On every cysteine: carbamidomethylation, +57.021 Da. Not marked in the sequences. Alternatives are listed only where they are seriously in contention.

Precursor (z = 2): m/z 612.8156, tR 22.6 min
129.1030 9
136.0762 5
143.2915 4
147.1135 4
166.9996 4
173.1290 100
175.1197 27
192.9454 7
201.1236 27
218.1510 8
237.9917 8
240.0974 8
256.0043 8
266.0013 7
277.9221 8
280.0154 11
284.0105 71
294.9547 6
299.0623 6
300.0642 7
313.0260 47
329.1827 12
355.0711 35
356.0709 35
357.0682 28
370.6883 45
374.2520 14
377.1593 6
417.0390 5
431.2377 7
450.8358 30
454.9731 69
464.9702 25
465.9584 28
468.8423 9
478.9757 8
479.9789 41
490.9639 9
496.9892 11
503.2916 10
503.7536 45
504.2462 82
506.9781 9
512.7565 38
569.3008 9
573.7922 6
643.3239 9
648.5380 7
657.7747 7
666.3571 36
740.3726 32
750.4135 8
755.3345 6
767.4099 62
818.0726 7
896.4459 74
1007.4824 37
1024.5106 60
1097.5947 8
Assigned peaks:
y(1) +R	175.1197
y(3) +AK	374.2520
y(4) +E	503.2916
y(5) +Y	666.3571
y(6) +T	767.4099
y(7) +E	896.4459
y(8) +Q	1024.5106
y(8)++	512.7565
y(9)++ +L	569.3008
b(2) +SL	201.1236
b(3) +Q	329.1827
y(8)-NH3	1007.4824
y(8)-H2O++	503.7536
y(8)-NH3++	504.2462
a(2)	173.1290
immonium Y	136.0762
Proposed peptides:
1. SLQETYEAKR | 0.99
Chemical formula: C52H85N15O19
Precursor error: +1.7 ppm
Matched intensity: 47%
Backbone bonds with an ion: 8 of 9
Order not fixed by the main ion series: A8-K9

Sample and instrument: The sample was prepared from Homo sapiens. The technique used to fragment the peptides was HCD.